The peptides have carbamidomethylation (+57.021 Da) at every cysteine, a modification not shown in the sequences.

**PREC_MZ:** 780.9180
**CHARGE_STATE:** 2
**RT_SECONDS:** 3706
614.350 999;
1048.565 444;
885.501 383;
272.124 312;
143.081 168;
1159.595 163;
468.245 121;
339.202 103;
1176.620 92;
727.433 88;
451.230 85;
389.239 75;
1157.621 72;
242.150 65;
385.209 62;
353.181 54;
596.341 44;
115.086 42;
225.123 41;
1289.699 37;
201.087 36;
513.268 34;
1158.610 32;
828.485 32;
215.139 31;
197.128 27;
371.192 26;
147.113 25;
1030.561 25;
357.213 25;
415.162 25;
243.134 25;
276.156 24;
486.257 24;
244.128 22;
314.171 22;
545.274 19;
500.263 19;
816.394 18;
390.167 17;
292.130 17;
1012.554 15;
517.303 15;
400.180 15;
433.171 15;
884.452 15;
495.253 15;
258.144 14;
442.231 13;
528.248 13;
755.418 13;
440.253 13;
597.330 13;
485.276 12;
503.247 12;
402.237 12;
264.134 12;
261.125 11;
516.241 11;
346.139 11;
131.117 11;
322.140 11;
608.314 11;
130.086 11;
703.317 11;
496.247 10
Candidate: AAELQYGTIPQLEK (confidence 99%)
Monoisotopic mass: 1559.8195 Da
Precursor mass error: +1.2 ppm
Backbone bonds with an ion: 12 of 13
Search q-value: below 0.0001
Protein match: Chaperone protein ClpB (clpB, Q99VB5)
Neutral mass: 1559.821 Da
Order taken from the database: none
Peak assignments: 115.086 is a2, 130.086 is y1-NH3, 143.081 is b2, 147.113 is y1, 197.128 is internal-TI-H2O, 201.087 is internal-AE, 215.139 is internal-TI, 225.123 is internal-EL-H2O, 242.150 is internal-LQ, 243.134 is internal-EL, 244.128 is a3, 258.144 is y2-H2O, 264.134 is internal-QY-CO, 272.124 is b3, 276.156 is y2, 292.130 is internal-QY, 314.171 is internal-AEL, 322.140 is internal-YGT, 339.202 is internal-IPQ, 353.181 is internal-ELQ-H2O, 357.213 is a4, 371.192 is internal-ELQ, 385.209 is b4, 389.239 is y3, 440.253 is internal-TIPQ, 442.231 is internal-AELQ, 468.245 is internal-PQLE, 495.253 is b5-H2O, 496.247 is b5-NH3, 500.263 is y4-NH3, 513.268 is b5, 517.303 is y4, 596.341 is y5-H2O, 597.330 is y5-NH3, 614.350 is y5, 727.433 is y6, 816.394 is b8-H2O, 828.485 is y7, 885.501 is y8, 1030.561 is y9-H2O, 1048.565 is y9, 1158.610 is y10-H2O, 1159.595 is y10-NH3, 1176.620 is y10, 1289.699 is y11

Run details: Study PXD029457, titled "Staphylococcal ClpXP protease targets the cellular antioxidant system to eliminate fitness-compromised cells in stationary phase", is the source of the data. The specimen is from Staphylococcus aureus. Proteins were subjected to digestion with trypsin. Mass spectrometer used: Orbitrap Fusion Lumos.